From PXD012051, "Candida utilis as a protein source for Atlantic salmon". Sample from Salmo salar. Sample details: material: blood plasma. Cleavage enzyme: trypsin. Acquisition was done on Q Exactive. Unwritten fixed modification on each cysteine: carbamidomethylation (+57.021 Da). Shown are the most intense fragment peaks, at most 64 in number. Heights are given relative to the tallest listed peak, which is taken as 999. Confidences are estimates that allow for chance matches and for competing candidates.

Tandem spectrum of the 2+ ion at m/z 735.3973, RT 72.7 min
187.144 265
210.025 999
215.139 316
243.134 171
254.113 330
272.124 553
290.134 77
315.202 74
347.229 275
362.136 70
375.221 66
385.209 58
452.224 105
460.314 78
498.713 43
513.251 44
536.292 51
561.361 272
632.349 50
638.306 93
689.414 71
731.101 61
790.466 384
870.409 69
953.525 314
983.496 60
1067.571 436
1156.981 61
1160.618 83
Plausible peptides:
* STTLNYTQTLSLK, almost certain
Modified residues: none | Formula: C64H108N16O23 | Precursor mass error: +1.9 ppm | Bond coverage: 8 of 12 | Order not fixed by the main ion series: S1-T3, S11-K13
Peak annotations: b(3)-H2O (272.124), y(9) (1067.571), y(7) (790.466), TL internal (215.139), y(8) (953.525), y(3) (347.229), y(5) (561.361), TL-CO internal (187.144), y(4) (460.314), b(3) (290.134), y(6) (689.414), b(4)-H2O (385.209), y(11)-H2O²⁺ (632.349)